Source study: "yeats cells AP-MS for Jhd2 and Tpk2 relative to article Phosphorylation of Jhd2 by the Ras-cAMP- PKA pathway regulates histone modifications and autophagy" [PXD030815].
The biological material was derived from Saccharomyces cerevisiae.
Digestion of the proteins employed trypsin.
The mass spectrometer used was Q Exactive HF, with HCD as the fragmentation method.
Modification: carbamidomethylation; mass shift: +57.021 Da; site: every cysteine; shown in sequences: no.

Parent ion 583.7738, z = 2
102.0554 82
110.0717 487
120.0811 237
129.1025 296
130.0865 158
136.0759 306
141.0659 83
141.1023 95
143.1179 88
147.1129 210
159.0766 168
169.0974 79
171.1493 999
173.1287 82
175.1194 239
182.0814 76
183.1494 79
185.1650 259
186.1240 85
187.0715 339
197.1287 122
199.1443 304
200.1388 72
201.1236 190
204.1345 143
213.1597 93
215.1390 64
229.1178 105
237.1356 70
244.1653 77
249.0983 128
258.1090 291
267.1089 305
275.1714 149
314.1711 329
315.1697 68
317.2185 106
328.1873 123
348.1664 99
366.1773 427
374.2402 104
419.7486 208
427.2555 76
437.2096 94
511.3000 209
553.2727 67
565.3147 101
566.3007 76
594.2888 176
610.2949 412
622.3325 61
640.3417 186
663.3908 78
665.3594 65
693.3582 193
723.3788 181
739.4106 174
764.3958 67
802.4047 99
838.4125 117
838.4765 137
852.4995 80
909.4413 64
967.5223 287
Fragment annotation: imm. E (102.0554) | imm. F (120.0811) | a2 (159.0766) | y1 (175.1194) | b2 (187.0715) | b3 (258.1090) | y5 (553.2727) | y6 (610.2949) | y7 (723.3788) | y8 (838.4125) | y9 (909.4413)
Best candidate: GEAADIGGSSFR - near certain
Modified residues: none; Calculated monoisotopic mass: 1165.5364 Da; Precursor error: -2.8 ppm; Matched intensity: 20%; Bonds covered: 7 of 11; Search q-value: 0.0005; Protein match: Vacuolar protein sorting/targeting protein VPS10 (PEP1, P32319); Precursor neutral mass: 1165.533 Da; Cleavage: one end was not made by the enzyme